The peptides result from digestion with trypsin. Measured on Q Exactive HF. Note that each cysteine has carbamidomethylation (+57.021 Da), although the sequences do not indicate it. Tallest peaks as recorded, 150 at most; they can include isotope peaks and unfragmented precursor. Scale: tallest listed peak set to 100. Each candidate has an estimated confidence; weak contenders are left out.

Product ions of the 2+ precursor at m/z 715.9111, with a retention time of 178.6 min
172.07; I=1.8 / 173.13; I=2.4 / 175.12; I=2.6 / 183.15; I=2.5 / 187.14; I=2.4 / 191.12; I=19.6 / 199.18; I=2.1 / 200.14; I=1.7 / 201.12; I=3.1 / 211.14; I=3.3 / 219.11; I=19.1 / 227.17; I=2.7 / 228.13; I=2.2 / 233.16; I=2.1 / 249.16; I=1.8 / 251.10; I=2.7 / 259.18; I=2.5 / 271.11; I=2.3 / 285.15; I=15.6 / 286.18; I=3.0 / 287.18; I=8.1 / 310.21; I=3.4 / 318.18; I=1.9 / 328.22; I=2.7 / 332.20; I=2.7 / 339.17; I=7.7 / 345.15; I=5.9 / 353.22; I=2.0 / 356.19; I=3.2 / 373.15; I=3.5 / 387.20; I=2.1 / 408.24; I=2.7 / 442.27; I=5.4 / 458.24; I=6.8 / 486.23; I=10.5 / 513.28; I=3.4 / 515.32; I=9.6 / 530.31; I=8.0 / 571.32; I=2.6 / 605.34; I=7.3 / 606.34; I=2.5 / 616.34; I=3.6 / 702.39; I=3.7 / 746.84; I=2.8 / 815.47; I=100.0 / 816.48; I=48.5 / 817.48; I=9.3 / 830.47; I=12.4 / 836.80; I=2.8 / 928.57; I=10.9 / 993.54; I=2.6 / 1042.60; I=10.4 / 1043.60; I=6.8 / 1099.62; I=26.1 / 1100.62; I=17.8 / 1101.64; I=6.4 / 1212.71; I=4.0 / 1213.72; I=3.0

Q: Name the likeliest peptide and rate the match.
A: {"AFIGNLPIYRPGL": "firm"}

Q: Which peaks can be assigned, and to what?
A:
- y3, 286.18
- y4, 442.27
- y5, 605.34
- y7, 815.47
- y7^2, 408.24
- y8, 928.57
- y9, 1042.60
- y10, 1099.62
- y11, 1212.71
- b2, 219.11
- b3, 332.20
- b6, 616.34
- b5-17, 486.23
- a2, 191.12
- internal GN, 172.07
- internal LP-28, 183.15
- internal NL-28, 200.14
- internal LP, 211.14
- internal NL, 228.13
- internal IGN, 285.15
- internal FIG, 318.18
- internal PIYR, 530.31
- y5 13C, 606.34
- y7 13C, 816.48
- y7 13C2, 817.48
- y9 13C, 1043.60
- y10 13C, 1100.62
- y11 13C, 1213.72